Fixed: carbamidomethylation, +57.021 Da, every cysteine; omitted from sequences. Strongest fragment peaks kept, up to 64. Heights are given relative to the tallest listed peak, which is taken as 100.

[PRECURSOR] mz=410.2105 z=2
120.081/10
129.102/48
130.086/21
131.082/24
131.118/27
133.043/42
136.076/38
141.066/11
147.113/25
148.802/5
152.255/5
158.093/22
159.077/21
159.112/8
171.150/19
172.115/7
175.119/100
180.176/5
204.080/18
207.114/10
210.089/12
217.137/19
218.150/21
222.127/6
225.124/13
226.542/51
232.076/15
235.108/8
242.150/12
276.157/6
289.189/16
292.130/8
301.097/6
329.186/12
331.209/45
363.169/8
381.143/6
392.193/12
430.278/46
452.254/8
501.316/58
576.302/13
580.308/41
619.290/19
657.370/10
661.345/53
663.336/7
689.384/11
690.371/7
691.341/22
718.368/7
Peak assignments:
175.119 y1
501.316 y5
661.345 y6
430.278 y4
331.209 y3
133.043 imm(C(cam))
131.082 a2
158.093 y1-NH3
159.077 b2
141.066 b2-H2O
301.097 b3-H2O
Best hit: GTCAVGVR (confidence 99%)
Chemical formula: C32H58N12O11S | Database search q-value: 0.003 | Neutral mass: 818.406 Da | Stretches of unproven order: G1-T2, G6-V7

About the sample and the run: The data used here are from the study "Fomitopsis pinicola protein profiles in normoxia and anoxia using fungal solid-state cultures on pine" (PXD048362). The sample under study is from Fomitopsis pinicola. Proteins were proteolysed with trypsin. The instrument used was Orbitrap Exploris 480.